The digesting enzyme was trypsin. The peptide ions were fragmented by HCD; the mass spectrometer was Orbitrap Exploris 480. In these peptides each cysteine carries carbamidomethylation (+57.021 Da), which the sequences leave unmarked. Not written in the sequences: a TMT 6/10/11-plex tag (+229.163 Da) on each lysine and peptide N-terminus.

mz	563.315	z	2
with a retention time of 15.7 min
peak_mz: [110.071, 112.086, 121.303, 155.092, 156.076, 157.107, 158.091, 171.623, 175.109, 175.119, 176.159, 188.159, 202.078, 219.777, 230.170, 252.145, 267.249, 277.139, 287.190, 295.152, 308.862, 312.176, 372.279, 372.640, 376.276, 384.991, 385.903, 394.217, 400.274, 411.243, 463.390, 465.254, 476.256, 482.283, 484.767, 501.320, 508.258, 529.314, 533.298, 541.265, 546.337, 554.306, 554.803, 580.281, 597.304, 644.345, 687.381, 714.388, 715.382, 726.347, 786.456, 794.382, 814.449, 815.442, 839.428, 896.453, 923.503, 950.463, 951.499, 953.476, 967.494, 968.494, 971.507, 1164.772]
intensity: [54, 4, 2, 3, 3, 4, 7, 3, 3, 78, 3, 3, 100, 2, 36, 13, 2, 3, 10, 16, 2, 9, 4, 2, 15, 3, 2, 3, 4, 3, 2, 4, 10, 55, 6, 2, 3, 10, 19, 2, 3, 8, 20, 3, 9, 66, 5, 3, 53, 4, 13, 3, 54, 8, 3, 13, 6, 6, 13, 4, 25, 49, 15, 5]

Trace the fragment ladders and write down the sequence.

For the precursor at m/z 563.315 in charge state 2+, the neutral mass is 1124.615 Da.

y series read C-terminus first; origin at water plus a proton (19.018):
y1 175.119: +156.101 = R
y2 312.176: +137.057 = H
y3 411.243: +99.067 = V
y4 482.283: +71.040 = A
y5 597.304: +115.021 = D
y6 726.347: +129.043 = E
y7 839.428: +113.081 = L/I
Last y ion to MH+: 286.19 = G with the terminal +229.16

Stepping through the b ions from the N-terminus, beginning from a proton (1.007):
b1 287.190: +286.183 = G with the terminal +229.16
b2 400.274: +113.084 = L/I
b3 529.314: +129.040 = E
b4 644.345: +115.031 = D
b5 715.382: +71.037 = A
b6 814.449: +99.067 = V
b7 951.499: +137.050 = H
From the last b ion to the whole peptide (MH+ - H2O): 156.11 = R

The peptide in the match is GLEDAVHR, at 1124.614 Da by calculation. The masses do not tell L from I, so that choice is not read from the ladders.

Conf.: high, 99%
Ion assignments:
- 110.071: immonium H
- 112.086: immonium R-NH3
- 157.107: y1-H2O
- 158.091: y1-NH3
- 175.119: y1
- 230.170: tag ion
- 287.190: b1
- 295.152: y2-NH3
- 312.176: y2
- 372.279: a2
- 394.217: y3-NH3
- 400.274: b2
- 411.243: y3
- 465.254: y4-NH3
- 476.256: b7++
- 482.283: y4
- 501.320: a3
- 529.314: b3
- 554.306: parent-H2O++
- 554.803: parent-NH3++
- 580.281: y5-NH3
- 597.304: y5
- 644.345: b4
- 687.381: a5
- 715.382: b5
- 726.347: y6
- 786.456: a6
- 814.449: b6
- 839.428: y7
- 951.499: b7